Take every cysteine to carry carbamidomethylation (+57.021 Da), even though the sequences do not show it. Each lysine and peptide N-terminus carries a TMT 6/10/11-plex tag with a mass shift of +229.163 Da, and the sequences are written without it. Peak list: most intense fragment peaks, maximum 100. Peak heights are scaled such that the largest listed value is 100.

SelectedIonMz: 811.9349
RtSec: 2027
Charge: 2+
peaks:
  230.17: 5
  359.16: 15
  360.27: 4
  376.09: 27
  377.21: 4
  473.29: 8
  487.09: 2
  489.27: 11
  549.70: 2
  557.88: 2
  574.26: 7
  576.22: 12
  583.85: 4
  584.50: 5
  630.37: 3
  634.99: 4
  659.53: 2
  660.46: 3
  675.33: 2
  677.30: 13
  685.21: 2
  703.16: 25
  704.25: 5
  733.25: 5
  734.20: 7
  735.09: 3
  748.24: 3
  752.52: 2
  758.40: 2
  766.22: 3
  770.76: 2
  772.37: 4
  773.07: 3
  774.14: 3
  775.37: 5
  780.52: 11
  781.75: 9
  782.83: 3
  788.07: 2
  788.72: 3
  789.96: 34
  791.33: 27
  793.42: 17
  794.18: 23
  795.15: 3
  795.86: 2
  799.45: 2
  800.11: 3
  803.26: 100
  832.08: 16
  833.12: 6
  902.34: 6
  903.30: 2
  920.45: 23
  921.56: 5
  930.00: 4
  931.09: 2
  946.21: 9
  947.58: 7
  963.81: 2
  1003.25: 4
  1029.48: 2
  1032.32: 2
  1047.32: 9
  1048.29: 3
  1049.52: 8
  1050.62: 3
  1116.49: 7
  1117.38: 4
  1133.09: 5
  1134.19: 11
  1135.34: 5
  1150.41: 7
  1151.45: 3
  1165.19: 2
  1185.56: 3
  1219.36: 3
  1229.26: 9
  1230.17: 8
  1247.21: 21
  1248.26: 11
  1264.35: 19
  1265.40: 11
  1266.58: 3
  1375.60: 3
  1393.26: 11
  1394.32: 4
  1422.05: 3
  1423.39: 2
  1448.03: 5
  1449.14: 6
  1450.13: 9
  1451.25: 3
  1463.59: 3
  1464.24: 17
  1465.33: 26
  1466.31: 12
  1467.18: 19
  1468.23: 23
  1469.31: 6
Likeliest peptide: ENTEENTSLK
Posterior probability: 99%
PTMs: only the fixed ones | Elemental formula: C62[13C]8H117N15[15N]2O26 | Calculated mass: 1621.8565 Da | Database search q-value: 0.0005 | Organism: Mus musculus | Neutral mass: 1621.855 Da | Stretches of unproven order: none
Explained peaks: y1 376.09 | y2 489.27 | y3 576.22 | y4 677.30 | y5 791.33 | y6 920.45 | y7 1049.52 | y8 1150.41 | y9 1264.35 | b2 473.29 | b3 574.26 | b4 703.16 | b5 832.08 | b6 946.21 | b7 1047.32 | b8 1134.19 | b9 1247.21 | y6-H2O 902.34 | y7-NH3 1032.32 | b4-H2O 685.21 | b9-H2O 1229.26 | a4 675.33 | b1 or y1-NH3 359.16 | precursor-H2O^2 803.26 | y1 13C 377.21 | b4 13C 704.25 | b5 13C 833.12 | y6 13C 921.56 | b7 13C 1048.29 | y7 13C 1050.62 | b8 13C 1135.34 | y8 13C 1151.45 | b9-H2O 13C 1230.17 | b9 13C 1248.26 | y9 13C 1265.40

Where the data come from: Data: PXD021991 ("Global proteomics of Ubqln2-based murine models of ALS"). Species in the dataset: Homo sapiens and Mus musculus. The study asks how loss or mutation of the proteasome shuttle UBQLN2, linked to familial ALS/FTD, changes the proteome of mouse neural tissue. This dataset is one TMT10-plex of hippocampus from Ubqln2 knockout and wild-type littermate male mice. It was split into 12 high-pH reversed-phase fractions, each analysed by SPS-MS3. Sample conditions: material: hippocampus; tmt channels: Ubqln2 knockout and wild type littermates mixed; method: TMT10-plex SPS-MS3, Orbitrap Fusion; fraction: 6. Proteins were digested with trypsin. Fragmented by CID. Fragment m/z values are accurate only to about 0.5.